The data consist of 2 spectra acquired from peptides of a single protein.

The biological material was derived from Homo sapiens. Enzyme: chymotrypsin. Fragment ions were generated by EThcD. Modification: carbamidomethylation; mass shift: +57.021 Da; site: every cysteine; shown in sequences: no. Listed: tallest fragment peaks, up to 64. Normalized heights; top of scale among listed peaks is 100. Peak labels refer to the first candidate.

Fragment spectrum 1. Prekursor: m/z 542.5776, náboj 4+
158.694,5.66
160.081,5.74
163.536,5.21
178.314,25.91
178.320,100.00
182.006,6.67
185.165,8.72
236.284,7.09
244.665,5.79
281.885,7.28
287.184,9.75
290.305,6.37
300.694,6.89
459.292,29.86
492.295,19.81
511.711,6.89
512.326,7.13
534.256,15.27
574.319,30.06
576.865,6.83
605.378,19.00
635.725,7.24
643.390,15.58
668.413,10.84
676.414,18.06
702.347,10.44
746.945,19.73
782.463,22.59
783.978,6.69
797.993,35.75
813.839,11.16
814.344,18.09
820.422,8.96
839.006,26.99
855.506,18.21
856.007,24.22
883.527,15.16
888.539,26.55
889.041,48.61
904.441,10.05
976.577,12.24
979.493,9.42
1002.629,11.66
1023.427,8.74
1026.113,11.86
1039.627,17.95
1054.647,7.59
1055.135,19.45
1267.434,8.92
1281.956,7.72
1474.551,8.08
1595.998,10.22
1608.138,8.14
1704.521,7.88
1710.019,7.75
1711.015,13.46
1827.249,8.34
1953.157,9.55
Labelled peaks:
492.30 z4
605.38 z5
676.41 z6
643.39 z11^2+
797.99 z14^2+
1710.02 z15
855.51 z15^2+
459.29 c4
574.32 c5
883.53 c8
1039.63 c9
746.95 c13^2+
782.46 c14^2+
839.01 c15^2+
888.54 c16^2+
668.41 c18^3+
1711.02 z15+H
856.01 z15^2+ isotope
889.04 c16^2+ isotope
First choice: TVLQDIPVRDLKPAIVKVY 99%

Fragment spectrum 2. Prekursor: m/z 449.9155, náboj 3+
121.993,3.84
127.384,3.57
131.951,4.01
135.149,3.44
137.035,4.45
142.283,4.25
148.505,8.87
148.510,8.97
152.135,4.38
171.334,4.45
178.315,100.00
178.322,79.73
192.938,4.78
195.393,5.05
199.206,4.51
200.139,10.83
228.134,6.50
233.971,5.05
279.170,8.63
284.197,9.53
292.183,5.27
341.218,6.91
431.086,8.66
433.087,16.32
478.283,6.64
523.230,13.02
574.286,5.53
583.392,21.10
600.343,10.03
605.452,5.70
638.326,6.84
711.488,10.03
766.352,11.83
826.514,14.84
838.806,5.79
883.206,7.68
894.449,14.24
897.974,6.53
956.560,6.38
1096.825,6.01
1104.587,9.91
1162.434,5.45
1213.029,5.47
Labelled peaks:
523.23 z4
766.35 z6
894.45 z7
1104.59 z9
228.13 b2
341.22 b3
583.39 c5
711.49 c6
826.51 c7
478.28 c8^2+
600.34 c10^2+
200.14 a2
First choice: NILPKKDEFPF 99%

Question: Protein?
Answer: Alpha-2-macroglobulin (A2M, Q7SIH1, Bos taurus).